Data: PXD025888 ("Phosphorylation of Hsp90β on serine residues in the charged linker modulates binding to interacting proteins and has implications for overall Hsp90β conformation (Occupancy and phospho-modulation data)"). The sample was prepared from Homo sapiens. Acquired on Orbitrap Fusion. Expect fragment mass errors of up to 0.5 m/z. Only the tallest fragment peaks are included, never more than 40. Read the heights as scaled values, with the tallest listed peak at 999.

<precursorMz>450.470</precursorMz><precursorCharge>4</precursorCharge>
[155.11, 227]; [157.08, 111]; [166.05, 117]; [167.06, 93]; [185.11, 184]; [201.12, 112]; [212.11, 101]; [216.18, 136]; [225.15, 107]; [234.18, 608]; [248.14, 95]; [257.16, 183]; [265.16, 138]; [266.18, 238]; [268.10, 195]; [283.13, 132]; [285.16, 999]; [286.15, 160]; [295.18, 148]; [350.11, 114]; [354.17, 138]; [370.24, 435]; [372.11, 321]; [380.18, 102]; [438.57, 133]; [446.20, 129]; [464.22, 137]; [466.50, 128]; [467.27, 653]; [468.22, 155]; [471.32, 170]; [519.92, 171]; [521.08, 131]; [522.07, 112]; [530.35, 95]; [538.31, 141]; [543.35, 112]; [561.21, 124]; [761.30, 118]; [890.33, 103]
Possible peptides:
- FHSPPDK[Label:13C(6)15N(2)]DEAEAPSQK[Label:13C(6)15N(2)]	0.99
PTMs: a heavy SILAC label on K7 and a heavy SILAC label on K16
Elemental formula: C65[13C]12H115N17[15N]4O28
Theoretical neutral mass: 1797.8504 Da
Intensity explained: 58%
Backbone bonds with an ion: 7 of 15
Protein: DNA repair protein XRCC1 (XRCC1, P18887)
Residues: 149-164
Taxon: Homo sapiens
Order taken from the database: F1-H2, P4-E11
Fragment ions:
| m/z | ion |
|---|---|
| 155.11 | y(1) |
| 234.18 | y(4)++ |
| 257.16 | a(2) |
| 265.16 | y(2)-H2O |
| 266.18 | y(2)-NH3 |
| 283.13 | y(2) |
| 285.16 | b(2) |
| 354.17 | b(3)-H2O |
| 370.24 | y(3) |
| 372.11 | b(3) |
| 446.20 | prec-H2O++++ |
| 467.27 | y(4) |
| 468.22 | y(4) iso1 |
| 538.31 | y(5) |